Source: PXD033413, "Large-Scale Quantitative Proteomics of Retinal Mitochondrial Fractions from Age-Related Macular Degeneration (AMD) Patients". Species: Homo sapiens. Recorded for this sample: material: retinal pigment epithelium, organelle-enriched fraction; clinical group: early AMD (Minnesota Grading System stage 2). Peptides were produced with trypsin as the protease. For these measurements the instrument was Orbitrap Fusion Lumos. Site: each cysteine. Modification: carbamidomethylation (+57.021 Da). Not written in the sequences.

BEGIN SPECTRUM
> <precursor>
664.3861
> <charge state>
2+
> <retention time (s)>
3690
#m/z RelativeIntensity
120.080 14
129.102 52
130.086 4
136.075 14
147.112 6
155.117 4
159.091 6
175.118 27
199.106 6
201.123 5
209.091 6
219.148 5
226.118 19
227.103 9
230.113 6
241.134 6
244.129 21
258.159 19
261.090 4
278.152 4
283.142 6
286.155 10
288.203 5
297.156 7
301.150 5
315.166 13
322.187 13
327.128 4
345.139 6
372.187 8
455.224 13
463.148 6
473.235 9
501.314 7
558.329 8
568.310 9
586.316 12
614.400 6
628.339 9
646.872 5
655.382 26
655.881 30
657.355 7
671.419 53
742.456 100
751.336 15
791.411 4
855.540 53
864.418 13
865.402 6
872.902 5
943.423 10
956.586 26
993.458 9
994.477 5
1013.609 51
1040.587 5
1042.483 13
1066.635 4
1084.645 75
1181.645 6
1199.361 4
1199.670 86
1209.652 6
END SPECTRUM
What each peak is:
y1 +R: 175.118
y2 +L: 288.203
y4 +NV: 501.314
y5 +L: 614.400
y6 +G: 671.419
y7 +A: 742.456
y8 +I: 855.540
y9 +T: 956.586
y10 +G: 1013.609
y11 +A: 1084.645
y12 +D: 1199.670
b2 +KD: 244.129
b3 +A: 315.166
b4 +G: 372.187
b5 +T: 473.235
b6 +I: 586.316
b7 +A: 657.355
y11-H2O: 1066.635
b2-H2O: 226.118
b2-NH3: 227.103
b3-H2O: 297.156
b5-H2O: 455.224
b6-H2O: 568.310
prec-H2O++: 655.382
internal AGT: 230.113
internal DAGT: 345.139
prec-H2O++ isotope: 655.881
Interpretation: KDAGTIAGLNVLR
Match confidence: firm
PTMs: none
Formula: C57H102N18O18
Monoisotopic mass: 1326.7619 Da
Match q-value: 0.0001
Protein: Heat shock cognate 71 kDa protein (HSPA8, P11142)
Organism: Homo sapiens
Specificity: one end was not made by the enzyme
Order not fixed by the main ion series: N10-V11